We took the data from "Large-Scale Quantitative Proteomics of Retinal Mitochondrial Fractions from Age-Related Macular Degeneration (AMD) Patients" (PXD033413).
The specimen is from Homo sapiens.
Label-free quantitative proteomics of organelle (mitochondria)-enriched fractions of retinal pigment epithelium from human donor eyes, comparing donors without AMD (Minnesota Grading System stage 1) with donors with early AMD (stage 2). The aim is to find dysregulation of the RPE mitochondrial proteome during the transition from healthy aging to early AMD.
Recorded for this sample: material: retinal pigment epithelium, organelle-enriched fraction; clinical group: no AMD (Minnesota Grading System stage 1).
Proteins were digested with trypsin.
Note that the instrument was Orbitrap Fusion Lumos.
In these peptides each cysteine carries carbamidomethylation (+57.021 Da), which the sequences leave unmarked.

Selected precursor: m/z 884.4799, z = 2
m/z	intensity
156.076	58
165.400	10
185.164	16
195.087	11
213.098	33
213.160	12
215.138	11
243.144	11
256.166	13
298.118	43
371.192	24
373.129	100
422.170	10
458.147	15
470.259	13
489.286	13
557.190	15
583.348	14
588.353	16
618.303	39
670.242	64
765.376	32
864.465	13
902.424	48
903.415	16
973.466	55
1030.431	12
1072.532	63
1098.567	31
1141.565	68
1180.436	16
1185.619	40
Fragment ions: 618.303 y5 | 765.376 y6 +F | 902.424 y7 +H | 973.466 y8 +A | 1072.532 y9 +V | 1185.619 y10 +I | 213.160 b2 +VL | 470.259 b4 +EQ | 583.348 b5 +L | 185.164 a2 | 371.192 LEQ internal
Candidates: {"VLEQLIVAHFPMQSR": "99%"}
Calculated monoisotopic mass: 1766.9502 Da
Explained intensity: 38%
Protein match: DNA-dependent protein kinase catalytic subunit (PRKDC, P78527)
Residues: 1713-1727
Measured neutral mass: 1766.945 Da
Order not fixed by the main ion series: V1-L2, E3-Q4, P11-R15